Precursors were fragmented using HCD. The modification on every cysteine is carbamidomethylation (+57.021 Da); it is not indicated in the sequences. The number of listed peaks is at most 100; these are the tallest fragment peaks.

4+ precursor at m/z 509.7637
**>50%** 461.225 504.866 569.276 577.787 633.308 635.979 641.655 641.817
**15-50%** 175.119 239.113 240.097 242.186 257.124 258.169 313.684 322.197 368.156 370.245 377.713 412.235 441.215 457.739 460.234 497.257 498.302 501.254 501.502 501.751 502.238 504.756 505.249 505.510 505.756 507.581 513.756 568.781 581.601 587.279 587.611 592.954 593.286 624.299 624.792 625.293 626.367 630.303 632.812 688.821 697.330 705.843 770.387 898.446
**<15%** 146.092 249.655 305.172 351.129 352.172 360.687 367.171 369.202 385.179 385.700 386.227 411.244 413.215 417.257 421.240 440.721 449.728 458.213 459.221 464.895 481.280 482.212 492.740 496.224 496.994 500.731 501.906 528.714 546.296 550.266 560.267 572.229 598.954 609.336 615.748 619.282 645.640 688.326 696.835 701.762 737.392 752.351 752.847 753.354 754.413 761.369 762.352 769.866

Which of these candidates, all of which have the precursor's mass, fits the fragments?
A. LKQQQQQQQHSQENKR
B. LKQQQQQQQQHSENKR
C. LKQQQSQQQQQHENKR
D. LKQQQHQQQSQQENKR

B, peptide LKQQQQQQQQHSENKR.

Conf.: 0.99
Annotated peaks: 175.119: y1 | 417.257: y3 | 546.296: y4 | 770.387: y6 | 385.700: y6^2 | 898.446: y7 | 449.728: y7^2 | 513.756: y8^2 | 577.787: y9^2 | 641.817: y10^2 | 705.843: y11^2 | 769.866: y12^2 | 598.954: y14^3 | 641.655: y15^3 | 242.186: b2 | 370.245: b3 | 498.302: b4 | 249.655: b4^2 | 626.367: b5 | 313.684: b5^2 | 754.413: b6 | 377.713: b6^2 | 753.354: y6-NH3 | 440.721: y7-H2O^2 | 441.215: y7-NH3^2 | 504.756: y8-H2O^2 | 505.249: y8-NH3^2 | 568.781: y9-H2O^2 | 569.276: y9-NH3^2 | 632.812: y10-H2O^2 | 633.308: y10-NH3^2 | 696.835: y11-H2O^2 | 697.330: y11-NH3^2 | 761.369: y12-NH3^2 | 481.280: b4-NH3 | 609.336: b5-NH3 | 305.172: b5-NH3^2 | 737.392: b6-NH3 | 369.202: b6-NH3^2 | 497.257: b8-NH3^2 | 505.510: precursor-NH3^4 | 257.124: internal QQ | 385.179: internal QQQ | 459.221: internal SENK